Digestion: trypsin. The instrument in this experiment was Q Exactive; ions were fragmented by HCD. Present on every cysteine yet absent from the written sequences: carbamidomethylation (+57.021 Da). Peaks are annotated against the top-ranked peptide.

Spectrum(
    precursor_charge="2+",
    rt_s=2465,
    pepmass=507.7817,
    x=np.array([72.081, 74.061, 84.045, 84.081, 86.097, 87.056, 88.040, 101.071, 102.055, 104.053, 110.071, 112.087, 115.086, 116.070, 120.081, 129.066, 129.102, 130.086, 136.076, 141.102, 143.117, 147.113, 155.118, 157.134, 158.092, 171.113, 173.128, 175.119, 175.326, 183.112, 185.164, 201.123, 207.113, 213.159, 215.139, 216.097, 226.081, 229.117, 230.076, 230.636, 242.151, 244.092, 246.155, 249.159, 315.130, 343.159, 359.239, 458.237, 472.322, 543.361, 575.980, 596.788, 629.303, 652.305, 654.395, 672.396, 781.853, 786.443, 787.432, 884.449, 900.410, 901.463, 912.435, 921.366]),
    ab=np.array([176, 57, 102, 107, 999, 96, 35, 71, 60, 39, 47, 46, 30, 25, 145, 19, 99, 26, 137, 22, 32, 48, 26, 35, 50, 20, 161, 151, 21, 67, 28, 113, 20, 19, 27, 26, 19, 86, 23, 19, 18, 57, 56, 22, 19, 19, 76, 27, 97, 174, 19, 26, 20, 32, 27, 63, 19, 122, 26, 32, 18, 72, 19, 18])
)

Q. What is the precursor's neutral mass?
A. 1013.549 Da, obtained as 2 × (m/z − 1.00728).

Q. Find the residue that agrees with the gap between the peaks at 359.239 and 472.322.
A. Delta = 113.083; match: leucine or isoleucine (L/I) (residue mass 113.084).

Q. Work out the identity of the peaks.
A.
ion	m/z
y_1	175.119
y_2	246.155
y_3	359.239
y_4	472.322
y_5	543.361
y_6	672.396
y_7	786.443
y_8	901.463
b_2	229.117
b_3	343.159
y_1-17	158.092
y_6-18	654.395
y_8-17	884.449
a_2	201.123
int. NE-28	216.097
int. NE-18	226.081
int. DN	230.076
int. NE	244.092
int. NEA	315.130
Imm-E-18	84.045
Imm-L/I	86.097
Imm-N	87.056
Imm-D	88.040
Imm-E	102.055
Imm-R-17	112.087

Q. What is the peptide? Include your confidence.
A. LDNEALLAR - 0.99

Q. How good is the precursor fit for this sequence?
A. Error -1.7 ppm vs. calculated m/z 507.7826.